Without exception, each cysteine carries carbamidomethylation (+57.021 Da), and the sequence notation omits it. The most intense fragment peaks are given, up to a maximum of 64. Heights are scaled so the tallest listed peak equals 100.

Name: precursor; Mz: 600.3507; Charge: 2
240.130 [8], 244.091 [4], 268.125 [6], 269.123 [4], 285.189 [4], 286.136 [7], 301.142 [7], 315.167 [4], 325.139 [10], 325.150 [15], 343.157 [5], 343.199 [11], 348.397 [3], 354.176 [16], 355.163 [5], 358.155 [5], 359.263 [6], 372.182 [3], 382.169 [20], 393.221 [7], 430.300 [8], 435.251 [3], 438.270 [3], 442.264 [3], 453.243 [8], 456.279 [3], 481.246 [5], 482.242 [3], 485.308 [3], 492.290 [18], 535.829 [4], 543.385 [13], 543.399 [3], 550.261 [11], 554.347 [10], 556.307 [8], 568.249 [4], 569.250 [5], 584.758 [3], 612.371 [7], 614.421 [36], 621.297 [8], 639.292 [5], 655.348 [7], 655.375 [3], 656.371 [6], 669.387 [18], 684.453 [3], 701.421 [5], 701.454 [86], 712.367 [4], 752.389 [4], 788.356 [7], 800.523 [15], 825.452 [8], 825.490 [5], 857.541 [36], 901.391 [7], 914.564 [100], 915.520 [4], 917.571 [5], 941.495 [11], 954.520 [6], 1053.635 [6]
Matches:
1) EGVGGVSALALVK - confident, 99%
PTMs: none | Elemental formula: C53H94N14O17 | Precursor mass error: -4.4 ppm | Share of listed intensity explained: 56% | Cleavages seen: 10 of 12 | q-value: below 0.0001 | Species: Caulobacter vibrioides | Precursor neutral mass: 1198.687 Da | Residues the ladder does not order: G2-V3, V12-K13
What each peak is: 268.125: b3-18 | 286.136: b3 | 315.167: a4 | 325.150: b4-18 | 343.157: b4 | 359.263: y3 | 382.169: b5-18 | 430.300: y4 | 535.829: y12^2 | 543.385: y5 | 614.421: y6 | 701.454: y7 | 752.389: b9-18 | 800.523: y8 | 857.541: y9 | 914.564: y10 | 954.520: b11 | 1053.635: y12-17

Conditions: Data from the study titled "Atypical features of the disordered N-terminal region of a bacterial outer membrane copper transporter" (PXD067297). The sample was sourced from Caulobacter vibrioides NA1000. Sample conditions: strain: NA1000; medium: PYE. Proteins were digested with trypsin. The data come from timsTOF Pro.